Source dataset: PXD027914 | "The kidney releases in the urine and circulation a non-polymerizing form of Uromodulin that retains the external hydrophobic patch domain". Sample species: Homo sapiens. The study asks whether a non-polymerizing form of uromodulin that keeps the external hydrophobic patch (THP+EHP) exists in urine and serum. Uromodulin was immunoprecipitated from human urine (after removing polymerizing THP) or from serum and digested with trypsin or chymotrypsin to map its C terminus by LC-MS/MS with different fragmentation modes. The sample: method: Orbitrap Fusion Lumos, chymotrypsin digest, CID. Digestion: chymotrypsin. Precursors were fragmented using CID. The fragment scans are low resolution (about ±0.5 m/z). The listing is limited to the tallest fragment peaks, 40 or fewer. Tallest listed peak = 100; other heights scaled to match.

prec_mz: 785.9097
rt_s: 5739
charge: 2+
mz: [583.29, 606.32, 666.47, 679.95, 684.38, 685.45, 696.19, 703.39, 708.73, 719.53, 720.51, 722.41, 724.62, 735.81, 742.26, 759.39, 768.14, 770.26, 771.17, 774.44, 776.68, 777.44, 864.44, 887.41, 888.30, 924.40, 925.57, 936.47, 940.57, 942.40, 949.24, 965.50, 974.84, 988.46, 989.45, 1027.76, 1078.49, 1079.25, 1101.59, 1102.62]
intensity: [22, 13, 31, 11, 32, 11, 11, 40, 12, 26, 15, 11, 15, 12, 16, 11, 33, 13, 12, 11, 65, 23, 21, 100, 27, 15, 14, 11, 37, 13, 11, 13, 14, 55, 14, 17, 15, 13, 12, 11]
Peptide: VLEQLTPALHSTN[+0.9840]F 0.95
Calculated monoisotopic mass: 1569.8039 Da | Error: +0.6 ppm | Share of listed intensity explained: 48% | Backbone bonds with an ion: 6 of 13 | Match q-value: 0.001 | Protein's organism: Homo sapiens | Neutral mass: 1569.805 Da
Labelled peaks: y5 = 606.32; y8 = 887.41; y9 = 988.46; y10 = 1101.59; y12(2+) = 679.95; b5 = 583.29; b6 = 684.38; b9 = 965.50; b13(2+) = 703.39; precursor-H2O(2+) = 776.68; b6+i = 685.45; y8+i = 888.30; y9+i = 989.45